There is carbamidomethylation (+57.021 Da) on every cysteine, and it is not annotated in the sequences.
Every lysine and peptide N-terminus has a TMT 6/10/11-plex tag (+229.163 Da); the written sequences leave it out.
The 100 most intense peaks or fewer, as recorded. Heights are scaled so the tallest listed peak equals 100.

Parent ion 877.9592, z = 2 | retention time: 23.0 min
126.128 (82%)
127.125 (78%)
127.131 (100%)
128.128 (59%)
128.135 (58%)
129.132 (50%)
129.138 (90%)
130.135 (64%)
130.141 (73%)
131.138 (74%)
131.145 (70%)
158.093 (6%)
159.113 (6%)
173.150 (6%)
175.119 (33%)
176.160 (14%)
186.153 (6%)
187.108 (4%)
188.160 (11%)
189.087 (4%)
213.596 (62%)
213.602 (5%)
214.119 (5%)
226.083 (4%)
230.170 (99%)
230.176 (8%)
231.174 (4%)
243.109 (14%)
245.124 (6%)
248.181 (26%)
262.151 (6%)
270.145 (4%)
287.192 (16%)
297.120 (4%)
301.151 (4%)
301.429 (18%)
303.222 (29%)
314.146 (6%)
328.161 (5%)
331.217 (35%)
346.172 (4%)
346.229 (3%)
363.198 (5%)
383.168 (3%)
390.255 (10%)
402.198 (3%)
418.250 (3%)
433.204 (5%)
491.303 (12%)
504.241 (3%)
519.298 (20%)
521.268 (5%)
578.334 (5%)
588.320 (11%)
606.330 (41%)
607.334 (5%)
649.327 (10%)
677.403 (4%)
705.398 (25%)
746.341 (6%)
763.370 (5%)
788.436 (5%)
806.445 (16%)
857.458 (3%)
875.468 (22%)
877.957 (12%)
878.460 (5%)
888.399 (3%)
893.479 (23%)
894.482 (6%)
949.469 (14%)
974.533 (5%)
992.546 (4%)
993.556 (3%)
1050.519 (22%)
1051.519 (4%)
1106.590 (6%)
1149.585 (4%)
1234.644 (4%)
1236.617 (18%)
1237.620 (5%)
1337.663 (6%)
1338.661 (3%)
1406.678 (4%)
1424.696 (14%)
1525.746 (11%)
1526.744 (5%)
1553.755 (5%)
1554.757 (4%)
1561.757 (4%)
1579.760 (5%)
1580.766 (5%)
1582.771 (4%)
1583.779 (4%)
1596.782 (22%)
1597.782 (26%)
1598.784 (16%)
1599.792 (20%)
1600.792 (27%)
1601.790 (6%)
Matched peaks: y1 175.119, y2 262.151, y3 363.198, y5 521.268, y6 649.327, y7 763.370, y9 949.469, y10 1050.519, y11 1149.585, y12 1236.617, y13 1337.663, y14 1424.696, b1 331.217, b2 418.250, b3 519.298, b4 606.330, b5 705.398, b6 806.445, b7 893.479, b8 992.546, b9 1106.590, b10 1234.644, y1-NH3 158.093, y2-NH3 245.124, y3-NH3 346.172, y4-NH3 433.204, y5-NH3 504.241, y7-NH3 746.341, y14-H2O 1406.678, b4-H2O 588.320, b6-H2O 788.436, b7-H2O 875.468, b8-H2O 974.533, a1 303.222, a2 390.255, a3 491.303, a4 578.334, a5 677.403, parent++ 877.957, internal SV-CO 159.113, internal SV 187.108, internal ST 189.087, internal VN 214.119, internal NQ 243.109, internal SVN 301.151, internal NQA 314.146, internal TSVN 402.198, tag ion 230.170, reporter 126.128, reporter 127.125, reporter 127.131, reporter 128.128, reporter 128.135, reporter 129.132, reporter 129.138, reporter 130.135, reporter 130.141, reporter 131.138, reporter 131.145, tag ion isotope 231.174, b4 isotope 607.334, parent++ isotope 878.460, b7 isotope 894.482, b8 isotope 993.556, y10 isotope 1051.519, y12 isotope 1237.620, y13 isotope 1338.661
Likeliest peptide: TSTSVTSVNQASTSR - very strong
Monoisotopic mass: 1753.9009 Da
Precursor error: +1.7 ppm
Matched intensity: 80%
Bonds covered: 13 of 14
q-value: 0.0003
From protein: Gamma-aminobutyric acid type B receptor subunit 2 (Gabbr2, Q80T41)
Protein positions: 772-786
Protein's organism: Mus musculus
Stretches of unproven order: A11-S12

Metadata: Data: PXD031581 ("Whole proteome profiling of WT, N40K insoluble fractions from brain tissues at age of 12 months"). Sample origin: Mus musculus. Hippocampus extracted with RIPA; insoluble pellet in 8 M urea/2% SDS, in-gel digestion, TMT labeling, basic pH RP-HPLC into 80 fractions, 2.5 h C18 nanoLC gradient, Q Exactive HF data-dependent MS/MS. Experimental condition: run type: fraction series; material: hippocampus; time: 12 months of age; extract: RIPA-insoluble fraction (8 M urea, 2% SDS); tmt mix: wild type and N40K transgenic; fraction: 32. Digestion of the proteins employed trypsin. The mass spectrometer used was Q Exactive HF, with HCD as the fragmentation method.